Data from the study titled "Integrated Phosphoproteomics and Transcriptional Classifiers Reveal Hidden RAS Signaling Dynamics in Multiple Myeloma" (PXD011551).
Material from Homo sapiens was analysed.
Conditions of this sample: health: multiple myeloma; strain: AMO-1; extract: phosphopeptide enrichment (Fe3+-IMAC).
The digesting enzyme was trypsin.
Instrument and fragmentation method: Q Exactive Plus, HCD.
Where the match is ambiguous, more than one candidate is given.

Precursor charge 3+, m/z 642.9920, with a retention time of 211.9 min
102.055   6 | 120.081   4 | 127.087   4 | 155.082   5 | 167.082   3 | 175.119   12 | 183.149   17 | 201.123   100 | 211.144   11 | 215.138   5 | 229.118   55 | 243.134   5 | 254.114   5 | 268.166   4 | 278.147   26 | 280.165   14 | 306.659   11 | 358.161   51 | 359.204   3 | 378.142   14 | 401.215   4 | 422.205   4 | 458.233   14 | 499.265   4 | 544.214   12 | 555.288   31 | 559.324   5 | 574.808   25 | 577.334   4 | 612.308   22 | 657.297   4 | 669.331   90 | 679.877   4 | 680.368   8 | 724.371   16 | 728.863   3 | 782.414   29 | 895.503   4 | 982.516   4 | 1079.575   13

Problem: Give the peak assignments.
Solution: a2 at 201.123 | y7 at 669.331 | b2 at 229.118 | b3 at 358.161 | y5 at 555.288 | y8 at 782.414 | y5^2+ at 278.147 | y12-H3PO4^2+ at 574.808 | y6 at 612.308 | internal LP-CO at 183.149 | y4 at 458.233 | internal PLS[+79.9663] at 378.142 | y11 at 1079.575 | y1 at 175.119 | internal LP at 211.144 | y6^2+ at 306.659 | imm. E at 102.055 | internal GP at 155.082 | internal LE-CO at 215.138 | internal LE at 243.134 | y14-H3PO4^2+ at 679.877 | internal GP-CO at 127.087 | y9 at 895.503 | y3 at 401.215 | y14^2+ at 728.863

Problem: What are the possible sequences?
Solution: DLELPLS[+79.9663]PSLLGGPGPER
Chance of being right: 0.98

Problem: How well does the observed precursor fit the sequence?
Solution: A theoretical m/z of 642.9906 puts the error at +2.2 ppm.

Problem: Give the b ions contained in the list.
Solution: b2 and b3.

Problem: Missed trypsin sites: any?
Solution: None.